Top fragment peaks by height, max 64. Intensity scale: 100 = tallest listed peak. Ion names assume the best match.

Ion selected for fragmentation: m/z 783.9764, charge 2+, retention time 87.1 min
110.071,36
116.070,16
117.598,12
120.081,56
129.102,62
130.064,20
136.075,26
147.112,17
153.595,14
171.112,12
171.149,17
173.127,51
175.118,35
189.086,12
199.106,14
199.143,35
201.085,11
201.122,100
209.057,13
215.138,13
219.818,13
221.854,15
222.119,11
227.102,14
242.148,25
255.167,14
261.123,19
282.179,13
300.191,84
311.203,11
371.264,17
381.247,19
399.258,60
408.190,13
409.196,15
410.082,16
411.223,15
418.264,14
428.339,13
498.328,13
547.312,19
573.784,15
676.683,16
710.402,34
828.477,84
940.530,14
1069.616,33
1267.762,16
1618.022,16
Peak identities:
- 129.102: y1-H2O
- 147.112: y1
- 171.149: internal-VV-CO
- 173.127: a2
- 199.143: internal-VV
- 201.085: internal-AE
- 201.122: b2
- 242.148: internal-LQ
- 282.179: b3-H2O
- 300.191: b3
- 371.264: a4
- 381.247: b4-H2O
- 399.258: b4
- 411.223: internal-PLAE
- 418.264: y4
- 498.328: b5
- 547.312: y5
- 828.477: y8
- 1069.616: y10
- 1267.762: y12
Best match: SLVVVLQPLAESALK, 0.99
Modifications: none | Chemical formula: C72H127N17O21 | Backbone bonds with an ion: 8 of 14 | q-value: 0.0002

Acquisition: The sample under study is from Nitrospira moscoviensis. Conditions of this sample: run type: fraction series; strain: M-1; genome: NZ_CP011801.1; material: cells; medium: NOB mineral salts medium with nitrite; setting: membrane bioreactor, steady state; extract: soluble protein fraction, high pH reversed-phase fractionated; fraction: high pH fraction 7. For digestion, trypsin was used. The instrument used was Q Exactive.